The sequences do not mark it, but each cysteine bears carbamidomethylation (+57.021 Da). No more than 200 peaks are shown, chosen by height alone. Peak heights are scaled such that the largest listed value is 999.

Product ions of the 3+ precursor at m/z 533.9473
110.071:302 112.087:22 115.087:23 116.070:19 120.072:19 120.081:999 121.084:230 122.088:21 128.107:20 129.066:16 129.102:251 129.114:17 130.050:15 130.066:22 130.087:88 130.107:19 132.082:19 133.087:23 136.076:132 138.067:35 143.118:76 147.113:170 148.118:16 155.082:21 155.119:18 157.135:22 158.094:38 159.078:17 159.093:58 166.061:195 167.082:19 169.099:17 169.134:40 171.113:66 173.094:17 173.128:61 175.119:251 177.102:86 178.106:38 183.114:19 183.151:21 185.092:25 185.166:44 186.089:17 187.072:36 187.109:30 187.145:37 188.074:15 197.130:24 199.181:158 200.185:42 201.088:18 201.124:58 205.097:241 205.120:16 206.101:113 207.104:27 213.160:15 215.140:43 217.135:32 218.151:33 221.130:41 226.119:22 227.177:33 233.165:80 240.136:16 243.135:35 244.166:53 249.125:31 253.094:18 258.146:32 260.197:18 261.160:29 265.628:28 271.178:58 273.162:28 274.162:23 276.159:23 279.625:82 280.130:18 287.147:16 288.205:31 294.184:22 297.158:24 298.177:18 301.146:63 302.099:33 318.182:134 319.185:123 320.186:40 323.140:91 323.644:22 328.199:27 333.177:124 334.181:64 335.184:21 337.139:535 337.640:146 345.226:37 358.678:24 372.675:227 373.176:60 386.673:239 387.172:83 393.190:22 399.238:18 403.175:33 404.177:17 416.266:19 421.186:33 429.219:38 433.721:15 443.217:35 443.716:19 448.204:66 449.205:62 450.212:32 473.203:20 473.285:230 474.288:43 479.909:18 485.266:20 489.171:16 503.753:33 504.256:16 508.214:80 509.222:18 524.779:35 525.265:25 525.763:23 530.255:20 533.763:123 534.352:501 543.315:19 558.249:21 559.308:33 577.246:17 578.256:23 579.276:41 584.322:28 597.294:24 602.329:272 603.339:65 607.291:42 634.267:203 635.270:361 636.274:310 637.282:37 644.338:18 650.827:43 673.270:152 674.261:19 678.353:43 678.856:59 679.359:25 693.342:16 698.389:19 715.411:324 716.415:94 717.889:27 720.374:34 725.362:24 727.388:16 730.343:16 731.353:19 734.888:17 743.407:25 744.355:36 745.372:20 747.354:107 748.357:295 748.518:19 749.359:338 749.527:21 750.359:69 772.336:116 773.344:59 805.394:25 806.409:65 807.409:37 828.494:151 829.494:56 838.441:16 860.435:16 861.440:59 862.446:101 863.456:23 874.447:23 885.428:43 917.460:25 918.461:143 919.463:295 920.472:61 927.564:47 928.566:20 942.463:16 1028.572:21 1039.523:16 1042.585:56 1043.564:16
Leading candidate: (+27.99)-HPSAHDVILEGAGLR [0.85]
Mods: formylation on the N-terminus
Calculated monoisotopic mass: 1598.8165 Da
Precursor error: +2.2 ppm
Bonds covered: 12 of 14
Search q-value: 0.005
Protein's organism: Homo sapiens
Order not shown by the fragments: P2-A4
Assignments: [(175.12, "y1"), (288.21, "y2"), (345.23, "y3"), (416.27, "y4"), (473.29, "y5"), (602.33, "y6"), (715.41, "y7"), (828.49, "y8"), (927.56, "y9"), (1042.59, "y10"), (717.89, "y14^2"), (166.06, "b1"), (421.19, "b4"), (558.25, "b5"), (279.63, "b5^2"), (673.27, "b6"), (337.14, "b6^2"), (772.34, "b7"), (386.67, "b7^2"), (885.43, "b8"), (443.22, "b8^2"), (158.09, "y1-17"), (271.18, "y2-17"), (328.20, "y3-17"), (399.24, "y4-17"), (584.32, "y6-18"), (698.39, "y7-17"), (403.18, "b4-18"), (138.07, "a1"), (393.19, "a4"), (186.09, "int(GAG)"), (508.21, "int(PSAHD)"), (110.07, "H immonium"), (112.09, "R-17 immonium"), (129.11, "R immonium"), (337.64, "b6^2 isotope"), (387.17, "b7^2 isotope"), (404.18, "b4-18 isotope"), (443.72, "b8^2 isotope"), (474.29, "y5 isotope"), (509.22, "int(PSAHD) isotope"), (716.42, "y7 isotope"), (773.34, "b7 isotope"), (829.49, "y8 isotope"), (928.57, "y9 isotope")]

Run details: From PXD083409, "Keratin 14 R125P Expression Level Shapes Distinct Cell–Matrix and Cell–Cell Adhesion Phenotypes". The sample analysed here came from Homo sapiens. Proteins were proteolysed with trypsin. Which instrument? Q Exactive HF.